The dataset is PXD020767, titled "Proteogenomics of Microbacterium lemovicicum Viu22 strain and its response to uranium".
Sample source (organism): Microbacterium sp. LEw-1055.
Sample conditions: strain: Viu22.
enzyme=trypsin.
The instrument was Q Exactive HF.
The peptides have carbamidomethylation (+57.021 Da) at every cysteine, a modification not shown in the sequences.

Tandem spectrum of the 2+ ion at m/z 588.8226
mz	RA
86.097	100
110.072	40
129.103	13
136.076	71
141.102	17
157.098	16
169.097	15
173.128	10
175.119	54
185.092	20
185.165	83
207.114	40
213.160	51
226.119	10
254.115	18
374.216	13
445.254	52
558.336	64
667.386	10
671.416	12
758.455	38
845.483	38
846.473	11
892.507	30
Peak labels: 175.119 [y1]; 374.216 [y4]; 445.254 [y5]; 558.336 [y6]; 671.416 [y7]; 758.455 [y8]; 845.483 [y9]; 207.114 [a2]; 141.102 [internal-AP-28]; 157.098 [internal-PS-28]; 169.097 [internal-AP]; 185.092 [internal-PS]; 86.097 [immonium L/I]; 136.076 [immonium Y]
Interpretation: YAPSSIIAGAAR, very strong, 99%
Precursor mass error: +0.7 ppm | Explained intensity: 67% | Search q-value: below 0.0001 | Residues whose order the peaks leave open: Y1-P3, G9-A11